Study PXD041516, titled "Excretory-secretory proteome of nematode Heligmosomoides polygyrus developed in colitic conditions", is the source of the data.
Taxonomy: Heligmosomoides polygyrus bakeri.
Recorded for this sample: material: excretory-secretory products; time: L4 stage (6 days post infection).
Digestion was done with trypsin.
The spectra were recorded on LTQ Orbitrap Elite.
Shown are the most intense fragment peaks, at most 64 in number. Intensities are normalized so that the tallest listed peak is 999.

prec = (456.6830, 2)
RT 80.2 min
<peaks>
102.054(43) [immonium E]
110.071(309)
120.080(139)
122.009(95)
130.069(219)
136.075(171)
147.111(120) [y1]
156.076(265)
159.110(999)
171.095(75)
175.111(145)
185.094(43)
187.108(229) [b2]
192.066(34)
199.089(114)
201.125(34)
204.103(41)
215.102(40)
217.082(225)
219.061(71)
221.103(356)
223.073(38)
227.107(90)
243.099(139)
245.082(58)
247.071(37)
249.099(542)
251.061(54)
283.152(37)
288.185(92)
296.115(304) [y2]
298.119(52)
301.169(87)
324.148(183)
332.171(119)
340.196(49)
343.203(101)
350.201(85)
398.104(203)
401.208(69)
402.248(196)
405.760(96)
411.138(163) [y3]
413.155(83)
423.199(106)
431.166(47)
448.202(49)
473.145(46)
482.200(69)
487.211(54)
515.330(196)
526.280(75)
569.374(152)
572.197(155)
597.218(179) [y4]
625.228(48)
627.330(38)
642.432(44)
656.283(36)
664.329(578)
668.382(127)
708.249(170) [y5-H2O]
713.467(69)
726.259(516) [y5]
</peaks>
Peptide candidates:
  SVEWDC[+45.9877]K (95%)
Modifications: methylthio (MMTS) blocking on C6
Elemental formula: C38H57N9O13S2
Theoretical neutral mass: 911.3517 Da
Bond coverage: 5 of 6
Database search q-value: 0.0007
Organism: Heligmosomoides polygyrus
Neutral mass: 911.351 Da
Peptide ends: one end was not made by the enzyme
Order not fixed by the main ion series: S1-V2